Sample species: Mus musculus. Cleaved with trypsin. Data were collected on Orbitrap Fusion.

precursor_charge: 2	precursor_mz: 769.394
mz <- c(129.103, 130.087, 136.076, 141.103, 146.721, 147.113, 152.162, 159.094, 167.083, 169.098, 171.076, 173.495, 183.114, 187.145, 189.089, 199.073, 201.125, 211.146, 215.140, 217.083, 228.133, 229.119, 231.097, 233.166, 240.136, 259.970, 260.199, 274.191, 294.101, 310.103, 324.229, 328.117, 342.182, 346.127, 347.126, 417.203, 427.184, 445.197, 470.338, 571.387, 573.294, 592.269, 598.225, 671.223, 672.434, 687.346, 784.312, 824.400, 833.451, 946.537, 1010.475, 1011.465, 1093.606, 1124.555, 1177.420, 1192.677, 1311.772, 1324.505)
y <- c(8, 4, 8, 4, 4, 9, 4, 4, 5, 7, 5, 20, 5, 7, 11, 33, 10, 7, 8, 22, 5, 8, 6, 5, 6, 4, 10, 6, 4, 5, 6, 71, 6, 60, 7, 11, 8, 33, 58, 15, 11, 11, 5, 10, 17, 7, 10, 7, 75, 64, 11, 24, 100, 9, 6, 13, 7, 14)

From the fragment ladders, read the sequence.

With m/z 769.394 and charge 2+, the precursor has a neutral mass of 1536.773 Da.

Here is the y series, read from the C-terminus and starting from water plus a proton (19.018):
y1 147.113: +128.095 = K
y2 260.199: +113.086 = L/I
y4 470.338: +210.139 = a gap that fits L/I + P (order open)
y5 571.387: +101.049 = T
y6 672.434: +101.047 = T
y7 833.451: +161.017 = C(+58.01)
y8 946.537: +113.086 = L/I
y9 1093.606: +147.069 = F
y10 1192.677: +99.071 = V
From the last y ion to the intact peptide (MH+): 345.10 = a gap of unknown composition

The b ladder begins at 1.007 (a proton) and is read from the N-terminus:
b2 217.083: +216.076 = a gap that fits D + T, or E + S (order open)
b3 346.127: +129.044 = E
b4 445.197: +99.070 = V
b5 592.269: +147.072 = F

Reading, N- to C-terminus: (216.076 Da)EVFLC[Carboxymethyl]TT(210.139 Da)LK (unresolved stretches are given as masses). I and L are not distinguished.

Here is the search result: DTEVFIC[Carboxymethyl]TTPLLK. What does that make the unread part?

216.076 Da is DT, whose residues add up to 216.075.
210.139 Da is PL, whose residues add up to 210.137.
The peptide's calculated mass is 1536.775 Da.

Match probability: 99%
Peak labels:
y1: 147.11
y2: 260.20
y4: 470.34
y5: 571.39
y6: 672.43
y7: 833.45
y8: 946.54
y9: 1093.61
y10: 1192.68
b2: 217.08
b3: 346.13
b4: 445.20
b5: 592.27
y1-H2O: 129.10
y1-NH3: 130.09
b2-H2O: 199.07
b3-H2O: 328.12
b4-H2O: 427.18
b6-H2O: 687.35
a2: 189.09
a4: 417.20
EV-CO internal: 201.13
PL internal: 211.15
EV internal: 229.12
PLL internal: 324.23